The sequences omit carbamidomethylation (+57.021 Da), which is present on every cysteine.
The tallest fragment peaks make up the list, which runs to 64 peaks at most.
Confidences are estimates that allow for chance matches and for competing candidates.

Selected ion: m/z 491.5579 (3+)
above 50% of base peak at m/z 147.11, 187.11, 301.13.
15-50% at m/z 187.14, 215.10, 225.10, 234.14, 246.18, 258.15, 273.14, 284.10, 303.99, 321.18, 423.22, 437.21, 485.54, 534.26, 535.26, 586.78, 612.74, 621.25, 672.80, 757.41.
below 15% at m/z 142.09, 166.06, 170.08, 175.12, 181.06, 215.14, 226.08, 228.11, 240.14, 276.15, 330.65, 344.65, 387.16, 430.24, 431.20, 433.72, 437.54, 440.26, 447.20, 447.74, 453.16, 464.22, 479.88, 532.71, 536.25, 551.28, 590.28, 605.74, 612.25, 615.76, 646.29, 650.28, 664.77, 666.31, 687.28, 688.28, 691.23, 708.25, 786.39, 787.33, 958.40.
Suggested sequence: YHTINGHN[+0.9840]CEVK
Certainty: 90%
Other contenders: YHTIN[+0.9840]GHNCEVK (prob. 10%)
Localization is not certain.
Mods: deamidation on N8
Error: +0.3 ppm
Intensity explained: 25%
Backbone bonds with an ion: 9 of 11
Precursor neutral mass: 1471.652 Da
Residues the ladder does not order: N5-G6, C9-E10
Explained peaks for the first candidate: 147.11 y1 | 246.18 y2 | 535.26 y4 | 650.28 y5 | 787.33 y6 | 958.40 y8 | 536.25 y9^2+ | 586.78 y10^2+ | 437.21 y11^3+ | 301.13 b2 | 646.29 y11-H2O^2+ | 605.74 b10-NH3^2+ | 273.14 a2

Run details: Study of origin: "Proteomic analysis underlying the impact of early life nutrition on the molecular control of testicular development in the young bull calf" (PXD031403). This one is from Bos taurus. Sample details: material: testes parenchyma. The digestion used trypsin. The instrument in this experiment was Q Exactive; ions were fragmented by HCD.